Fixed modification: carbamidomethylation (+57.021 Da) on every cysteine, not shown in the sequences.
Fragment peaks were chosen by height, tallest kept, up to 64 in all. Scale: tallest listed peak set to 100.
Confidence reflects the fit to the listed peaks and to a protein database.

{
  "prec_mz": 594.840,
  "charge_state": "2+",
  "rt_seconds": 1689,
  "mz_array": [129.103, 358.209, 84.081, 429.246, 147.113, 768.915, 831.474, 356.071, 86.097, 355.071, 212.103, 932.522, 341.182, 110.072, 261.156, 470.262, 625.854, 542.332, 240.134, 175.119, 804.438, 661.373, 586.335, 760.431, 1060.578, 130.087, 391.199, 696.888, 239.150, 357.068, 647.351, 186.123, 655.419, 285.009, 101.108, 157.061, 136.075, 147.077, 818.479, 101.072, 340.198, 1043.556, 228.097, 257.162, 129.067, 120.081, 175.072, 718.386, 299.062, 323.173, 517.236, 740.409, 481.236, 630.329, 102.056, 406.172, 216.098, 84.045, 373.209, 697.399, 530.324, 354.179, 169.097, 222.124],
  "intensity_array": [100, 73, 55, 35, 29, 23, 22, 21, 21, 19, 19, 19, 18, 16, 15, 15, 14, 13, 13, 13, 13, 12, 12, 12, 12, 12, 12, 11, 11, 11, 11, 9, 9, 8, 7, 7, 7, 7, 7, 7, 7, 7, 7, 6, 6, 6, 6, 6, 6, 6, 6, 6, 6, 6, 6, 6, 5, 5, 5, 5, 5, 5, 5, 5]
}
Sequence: KQNYIIAPNK 99%
PTMs: none; Molecular formula: C54H89N15O15; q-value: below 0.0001; Source protein: Ribosomal protein L2 (rpl2, E6ZER9); Protein positions: 82-91; Species: Ectocarpus siliculosus; Order not fixed by the main ion series: none
Matched peaks:
84.045,immonium Q-NH3
84.081,immonium K-NH3
86.097,immonium L/I
101.072,immonium Q
101.108,a1+
129.103,y1-H2O+
130.087,y1-NH3+
136.075,immonium Y
147.113,y1+
169.097,int AP
212.103,int PN
239.150,b2-H2O+
240.134,b2-NH3+
257.162,b2+
261.156,y2+
340.198,y3-H2O+
341.182,y3-NH3+
354.179,b3-NH3+
358.209,y3+
391.199,int NYI
406.172,int QNY
429.246,y4+
517.236,b4-NH3+
542.332,y5+
630.329,b5-NH3+
647.351,b5+
655.419,y6+
760.431,b6+
818.479,y7+
831.474,b7+
932.522,y8+
1043.556,y9-NH3+
1060.578,y9+

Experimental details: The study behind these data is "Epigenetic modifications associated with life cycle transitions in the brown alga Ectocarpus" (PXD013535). Source species: Ectocarpus siliculosus. Digestion: trypsin. Data were collected with HCD fragmentation on Q Exactive HF-X.